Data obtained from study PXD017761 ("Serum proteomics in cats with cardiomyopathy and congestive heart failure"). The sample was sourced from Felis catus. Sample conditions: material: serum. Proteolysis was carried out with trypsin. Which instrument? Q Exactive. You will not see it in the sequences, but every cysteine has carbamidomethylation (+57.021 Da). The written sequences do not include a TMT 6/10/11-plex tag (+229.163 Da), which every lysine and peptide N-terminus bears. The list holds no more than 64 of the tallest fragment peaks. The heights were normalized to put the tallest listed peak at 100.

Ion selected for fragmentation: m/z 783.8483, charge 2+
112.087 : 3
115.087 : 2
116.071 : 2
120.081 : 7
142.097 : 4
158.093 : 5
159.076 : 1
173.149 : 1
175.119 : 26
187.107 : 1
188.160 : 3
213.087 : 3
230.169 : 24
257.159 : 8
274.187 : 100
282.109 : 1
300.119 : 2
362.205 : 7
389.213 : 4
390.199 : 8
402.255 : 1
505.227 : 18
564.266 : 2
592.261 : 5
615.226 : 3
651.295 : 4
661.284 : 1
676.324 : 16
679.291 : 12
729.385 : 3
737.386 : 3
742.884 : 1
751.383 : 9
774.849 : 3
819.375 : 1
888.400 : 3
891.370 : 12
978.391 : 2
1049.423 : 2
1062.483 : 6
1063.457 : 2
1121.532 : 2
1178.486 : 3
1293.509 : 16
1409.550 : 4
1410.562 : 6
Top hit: CDSSPDSAEDVR
Match confidence: almost certain
Modified residues: only the fixed ones
Chemical formula: C58[13C]4H100N17[15N]O27S
Precursor mass error: -0.6 ppm
Explained intensity: 82%
Stretches of unproven order: P5-D6, S7-E9
Annotated peaks: 274.19 = y2 | 175.12 = y1 | 230.17 = tag ion | 505.23 = b2 | 676.32 = y6 | 1293.51 = b10 | 891.37 = b6 | 679.29 = b4 | 257.16 = y2-NH3 | 390.20 = b1 | 362.21 = a1 | 158.09 = y1-NH3 | 592.26 = b3 | 651.30 = a4 | 389.21 = y3 | 888.40 = y8 | 774.85 = precursor-H2O²⁺ | 213.09 = int(PD) | 615.23 = int(PDSAED) | 1178.49 = b9 | 112.09 = imm(R-NH3) | 564.27 = a3 | 300.12 = int(SPD) | 661.28 = b4-H2O | 159.08 = int(SA) | 282.11 = int(SPD-H2O)